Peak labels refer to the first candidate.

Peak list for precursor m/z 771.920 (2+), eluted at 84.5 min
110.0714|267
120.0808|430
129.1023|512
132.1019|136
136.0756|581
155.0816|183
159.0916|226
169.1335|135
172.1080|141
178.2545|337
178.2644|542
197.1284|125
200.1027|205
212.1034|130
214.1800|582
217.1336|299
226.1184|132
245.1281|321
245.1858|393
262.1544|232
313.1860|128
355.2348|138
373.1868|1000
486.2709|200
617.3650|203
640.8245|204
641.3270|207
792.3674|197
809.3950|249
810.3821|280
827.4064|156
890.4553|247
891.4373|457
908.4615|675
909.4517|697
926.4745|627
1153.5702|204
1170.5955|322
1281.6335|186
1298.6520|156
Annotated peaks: 132.1019 y_1, 245.1858 y_2, 617.3650 y_5, 200.1027 b_2, 313.1860 b_3, 827.4064 b_7, 926.4745 b_8, 1170.5955 b_10, 1298.6520 b_11, 355.2348 y_3-H2O, 809.3950 b_7-H2O, 810.3821 b_7-NH3, 908.4615 b_8-H2O, 909.4517 b_8-NH3, 1153.5702 b_10-NH3, 1281.6335 b_11-NH3, 640.8245 b_11-H2O²⁺, 172.1080 a_2, 169.1335 int(VP-CO), 197.1284 int(VP), 217.1336 int(PF-CO), 245.1281 int(PF), 373.1868 int(PFQ), 486.2709 int(PFQL), 110.0714 immonium H, 120.0808 immonium F, 641.3270 b_11-H2O²⁺ 13C
Ranking:
- QALEFHTVPFQLL, probability 99%
PTMs: none; Share of listed intensity explained: 65%; Cleavages seen: 7 of 12; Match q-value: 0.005; Protein's organism: Homo sapiens; Order not shown by the fragments: Q1-A2, E4-T7, P9-F10

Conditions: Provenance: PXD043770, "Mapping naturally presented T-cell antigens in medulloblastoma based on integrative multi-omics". Source organism: Homo sapiens. Experimental condition: material: brain tumor tissue; clinical group: medulloblastoma; extract: HLA class II immunoprecipitation (Tü39 and L243). These peptides were analyzed without prior protease digestion. Spectra from Orbitrap Fusion Lumos, fragmentation method HCD.